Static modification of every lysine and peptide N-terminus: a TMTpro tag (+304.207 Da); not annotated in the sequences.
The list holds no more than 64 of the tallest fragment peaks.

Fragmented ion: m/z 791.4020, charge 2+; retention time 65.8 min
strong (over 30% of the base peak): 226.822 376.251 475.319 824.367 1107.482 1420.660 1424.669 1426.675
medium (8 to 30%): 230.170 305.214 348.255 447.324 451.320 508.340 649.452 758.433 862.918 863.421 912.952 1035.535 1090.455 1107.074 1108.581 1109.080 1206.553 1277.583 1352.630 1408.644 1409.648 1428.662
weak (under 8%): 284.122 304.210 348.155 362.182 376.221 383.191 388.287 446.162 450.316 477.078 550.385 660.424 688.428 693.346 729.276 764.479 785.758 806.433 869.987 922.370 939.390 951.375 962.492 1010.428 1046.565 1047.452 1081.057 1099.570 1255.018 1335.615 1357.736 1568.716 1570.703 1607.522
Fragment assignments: internal PAD (284.122), whole tag (305.214), a1+ (348.255), y3-NH3+ (362.182), b1+ (376.251), internal VPAD (383.191), a2+ (447.324), b2+ (475.319), b5+ (758.433), y8+ (824.367), y9-NH3+ (922.370), y9+ (939.390), y10+ (1010.428), y11-NH3+ (1090.455), y11+ (1107.482), y12+ (1206.553)
Interpretation: AVPADFN(-17.03)GGSFGR 35%
Observed mass: 1580.789 Da

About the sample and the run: Protease used: trypsin. The instrument in this experiment was Orbitrap Fusion Lumos.